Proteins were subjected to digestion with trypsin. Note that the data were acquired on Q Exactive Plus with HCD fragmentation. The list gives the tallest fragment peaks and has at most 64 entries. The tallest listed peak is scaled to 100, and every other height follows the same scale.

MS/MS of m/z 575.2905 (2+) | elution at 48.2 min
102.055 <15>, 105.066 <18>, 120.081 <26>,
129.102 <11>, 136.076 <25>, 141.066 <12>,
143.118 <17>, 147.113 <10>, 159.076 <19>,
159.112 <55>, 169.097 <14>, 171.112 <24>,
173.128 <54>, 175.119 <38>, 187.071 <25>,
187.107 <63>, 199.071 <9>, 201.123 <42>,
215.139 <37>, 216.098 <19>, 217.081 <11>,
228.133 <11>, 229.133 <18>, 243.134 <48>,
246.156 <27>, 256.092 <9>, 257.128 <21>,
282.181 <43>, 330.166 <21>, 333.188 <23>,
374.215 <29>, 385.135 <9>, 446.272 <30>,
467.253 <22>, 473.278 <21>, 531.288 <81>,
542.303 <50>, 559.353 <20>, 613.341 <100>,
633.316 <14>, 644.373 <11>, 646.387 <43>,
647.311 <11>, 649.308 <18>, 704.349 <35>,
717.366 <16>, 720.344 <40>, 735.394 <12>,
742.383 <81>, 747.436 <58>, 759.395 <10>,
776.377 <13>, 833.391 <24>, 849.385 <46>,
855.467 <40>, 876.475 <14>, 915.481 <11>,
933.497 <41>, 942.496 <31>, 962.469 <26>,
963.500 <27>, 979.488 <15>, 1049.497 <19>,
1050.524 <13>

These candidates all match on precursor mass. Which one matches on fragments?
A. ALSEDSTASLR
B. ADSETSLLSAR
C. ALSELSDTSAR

ADSETSLLSAR, choice B.

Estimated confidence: 99%
Interpreted peaks: immonium E = 102.055 | a2 = 159.076 | y1 = 175.119 | b2 = 187.071 | y2 = 246.156 | b3-H2O = 256.092 | y3 = 333.188 | b4-H2O = 385.135 | y4 = 446.272 | y5 = 559.353 | y6 = 646.387 | y7 = 747.436 | y8 = 876.475